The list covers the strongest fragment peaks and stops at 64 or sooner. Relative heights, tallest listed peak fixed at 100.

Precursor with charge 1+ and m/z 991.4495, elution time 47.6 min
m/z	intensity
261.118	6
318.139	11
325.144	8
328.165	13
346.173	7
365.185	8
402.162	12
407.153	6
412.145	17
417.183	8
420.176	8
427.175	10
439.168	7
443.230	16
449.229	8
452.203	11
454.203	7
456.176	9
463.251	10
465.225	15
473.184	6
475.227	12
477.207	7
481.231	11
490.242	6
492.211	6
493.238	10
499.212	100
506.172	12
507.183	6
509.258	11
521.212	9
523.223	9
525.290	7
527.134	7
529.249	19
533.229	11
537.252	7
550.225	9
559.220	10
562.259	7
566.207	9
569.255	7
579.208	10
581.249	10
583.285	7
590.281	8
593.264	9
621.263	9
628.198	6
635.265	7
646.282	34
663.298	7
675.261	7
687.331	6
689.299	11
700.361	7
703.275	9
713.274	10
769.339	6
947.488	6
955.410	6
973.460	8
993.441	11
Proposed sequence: MITFPYGY, probable, 90%
Molecular formula: C49H66N8O12S | Calculated mass: 990.4521 Da | Error: -10.0 ppm | Intensity explained: 29% | Cleavages seen: 3 of 7 | Measured neutral mass: 990.442 Da | Order not shown by the fragments: M1-T3, Y6-Y8
Fragment annotation:
y3 402.162
y4 499.212
y5 646.282
b3 346.173
b4 493.238
b5 590.281
b4-H2O 475.227
precursor-H2O 973.460
internal PYG 318.139

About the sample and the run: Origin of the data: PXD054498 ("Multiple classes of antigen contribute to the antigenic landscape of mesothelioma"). The sample was obtained from Homo sapiens. Experimental condition: material: pleural effusion cells; clinical group: epithelioid malignant pleural mesothelioma; extract: HLA class I peptides (W6/32 immunoprecipitation). No protease was added before measurement. Instrument used: Bruker Daltonics timsTOF series.